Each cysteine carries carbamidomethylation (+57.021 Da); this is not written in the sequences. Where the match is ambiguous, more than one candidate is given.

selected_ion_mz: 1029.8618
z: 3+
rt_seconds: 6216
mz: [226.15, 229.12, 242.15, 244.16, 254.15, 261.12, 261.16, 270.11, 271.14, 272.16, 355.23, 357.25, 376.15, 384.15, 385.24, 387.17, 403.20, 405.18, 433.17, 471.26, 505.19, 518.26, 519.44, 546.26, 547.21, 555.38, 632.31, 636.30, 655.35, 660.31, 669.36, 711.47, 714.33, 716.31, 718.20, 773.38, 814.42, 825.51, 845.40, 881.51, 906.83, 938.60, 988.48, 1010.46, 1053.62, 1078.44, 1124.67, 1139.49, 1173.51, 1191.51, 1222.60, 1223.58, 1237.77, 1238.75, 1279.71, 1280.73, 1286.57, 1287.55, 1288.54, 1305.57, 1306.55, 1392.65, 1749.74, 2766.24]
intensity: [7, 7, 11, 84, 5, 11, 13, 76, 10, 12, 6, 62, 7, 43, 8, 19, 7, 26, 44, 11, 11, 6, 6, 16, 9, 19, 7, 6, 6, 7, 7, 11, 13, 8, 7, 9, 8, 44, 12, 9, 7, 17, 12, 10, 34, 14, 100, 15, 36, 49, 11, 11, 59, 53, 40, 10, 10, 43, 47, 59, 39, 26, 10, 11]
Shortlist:
1) LQTDEQDM[Oxidation]TINPGDYIIADINGVVVLPK | 90%
Modified residues: oxidation on M8
Monoisotopic mass: 3086.5482 Da
Precursor mass error: +5.0 ppm
Share of listed intensity explained: 64%
Backbone bonds with an ion: 13 of 27
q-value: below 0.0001
From protein: Uncharacterized protein (SMACR_00505, A0A8S9A0Y1)
Position in protein: 159-186
Neutral mass: 3086.564 Da
Order taken from the database: L1-Q2, T3-T9, P12-I16, G22-V23, P27-K28
Peaks accounted for: {"226.15": "y2-H2O", "229.12": "internal-DI", "242.15": "b2", "244.16": "y2", "270.11": "internal-PGD", "271.14": "internal-NGV", "355.23": "internal-GVVV", "357.25": "y3", "384.15": "internal-NPGD", "433.17": "internal-PGDY", "546.26": "internal-PGDYI", "555.38": "y5", "711.47": "y7", "825.51": "y8", "938.60": "y9", "1053.62": "y10", "1078.44": "b9", "1124.67": "y11", "1173.51": "b10-H2O", "1191.51": "b10", "1237.77": "y12", "1287.55": "b11-H2O", "1288.54": "b11-NH3", "1305.57": "b11"}

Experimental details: The sample is from Sordaria macrospora. Experimental condition: strain: R19027 (wild type); genotype: wild type; genome: PRJNA391581; material: mycelium; time: 7 days; medium: BMM liquid medium; method: trypsin digestion, pH 8. The protease used was trypsin.